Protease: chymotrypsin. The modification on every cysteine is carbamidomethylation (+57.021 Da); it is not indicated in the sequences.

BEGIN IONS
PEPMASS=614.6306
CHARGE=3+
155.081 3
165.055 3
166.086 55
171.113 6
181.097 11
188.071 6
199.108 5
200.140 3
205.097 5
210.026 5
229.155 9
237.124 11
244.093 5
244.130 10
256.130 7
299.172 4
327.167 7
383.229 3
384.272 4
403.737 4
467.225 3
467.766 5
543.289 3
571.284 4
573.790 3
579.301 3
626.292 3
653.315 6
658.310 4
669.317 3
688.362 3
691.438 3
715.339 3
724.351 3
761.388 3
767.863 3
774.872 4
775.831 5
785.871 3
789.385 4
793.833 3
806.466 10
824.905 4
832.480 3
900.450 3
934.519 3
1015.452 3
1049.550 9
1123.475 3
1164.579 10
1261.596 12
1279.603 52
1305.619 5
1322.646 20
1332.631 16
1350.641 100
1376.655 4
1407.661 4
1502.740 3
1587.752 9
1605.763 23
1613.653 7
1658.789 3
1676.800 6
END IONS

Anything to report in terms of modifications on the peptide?
No modification to report.

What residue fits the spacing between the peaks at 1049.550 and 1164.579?
The gap comes to 115.029. The residue that fits is aspartate (D), residue mass 115.027.

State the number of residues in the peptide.
The peptide is 17 residues long.

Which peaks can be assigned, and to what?
166.086 y1
171.113 int(GL)
181.097 int(PT-H2O)
199.108 int(PT)
237.124 y2
244.093 int(DQ)
256.130 int(PTG)
327.167 int(APTG)
384.272 b3
403.737 b7++
467.766 b8++
573.790 b10-H2O++
691.438 b6
715.339 b13-H2O++
724.351 b13++
774.872 b14++
806.466 b7
934.519 b8
1049.550 b9
1164.579 b10
1261.596 b11-H2O
1279.603 b11
1322.646 a12
1332.631 b12-H2O
1350.641 b12
1587.752 b15-H2O
1605.763 b15
1658.789 b16-H2O
1676.800 b16

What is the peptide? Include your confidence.
VKRHGLDQDDDAPTGAF - 99%